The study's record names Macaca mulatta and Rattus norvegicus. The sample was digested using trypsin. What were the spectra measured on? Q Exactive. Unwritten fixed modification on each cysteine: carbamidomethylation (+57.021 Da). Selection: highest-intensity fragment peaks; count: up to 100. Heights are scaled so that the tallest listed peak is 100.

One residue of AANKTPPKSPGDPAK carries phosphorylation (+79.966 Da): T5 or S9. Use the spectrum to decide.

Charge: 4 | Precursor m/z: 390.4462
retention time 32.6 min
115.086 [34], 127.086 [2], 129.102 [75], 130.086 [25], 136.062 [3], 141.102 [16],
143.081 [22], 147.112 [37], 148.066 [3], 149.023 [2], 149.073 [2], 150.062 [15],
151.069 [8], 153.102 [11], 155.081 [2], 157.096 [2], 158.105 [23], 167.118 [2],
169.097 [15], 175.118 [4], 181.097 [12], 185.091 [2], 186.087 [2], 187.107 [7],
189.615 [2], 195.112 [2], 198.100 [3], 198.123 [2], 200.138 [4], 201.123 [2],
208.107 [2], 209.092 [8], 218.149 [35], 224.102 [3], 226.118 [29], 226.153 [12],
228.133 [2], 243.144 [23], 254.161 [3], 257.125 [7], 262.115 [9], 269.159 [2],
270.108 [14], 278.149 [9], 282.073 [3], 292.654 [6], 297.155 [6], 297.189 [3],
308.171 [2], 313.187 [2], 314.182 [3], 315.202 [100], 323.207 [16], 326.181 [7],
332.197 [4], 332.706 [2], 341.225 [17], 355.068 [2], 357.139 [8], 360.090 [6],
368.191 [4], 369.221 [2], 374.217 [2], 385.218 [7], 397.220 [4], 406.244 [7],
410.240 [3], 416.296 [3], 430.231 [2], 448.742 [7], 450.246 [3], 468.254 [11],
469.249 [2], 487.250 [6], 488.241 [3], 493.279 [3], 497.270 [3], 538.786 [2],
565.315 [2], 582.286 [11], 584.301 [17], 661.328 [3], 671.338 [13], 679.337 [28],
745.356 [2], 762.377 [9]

When tested against y9(2+) at 448.742, y10(2+) at 497.270 and y7 at 671.338, the placement at T5 holds and the placement at S9 does not. T5 bears the modification, and the peptide is AANKT(+79.97)PPKSPGDPAK.

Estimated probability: 99%
Fragment assignments:
115.086 a2
127.086 int PG-28
129.102 y1-18
130.086 y1-17
141.102 int PA-28
143.081 b2
147.112 y1
155.081 int PG
157.096 int SP-28
158.105 y3(2+)
167.118 int PP-28
169.097 int PA
185.091 int SP
186.087 int AN
195.112 int PP
200.138 y2-18
201.123 y2-17
218.149 y2
226.153 int PK
243.144 int NK
257.125 b3
270.108 int PGD
292.654 y6(2+)
297.189 y3-18
313.187 int PKS
314.182 int ANK
315.202 y3
323.207 int PPK
357.139 int SPGD
368.191 b4-17
385.218 b4
410.240 int PPKS
430.231 y4
448.742 y9(2+)
468.254 b5-98
487.250 y5
497.270 y10(2+)
538.786 y11-98(2+)
582.286 int PKSPGD
584.301 y6
671.338 y7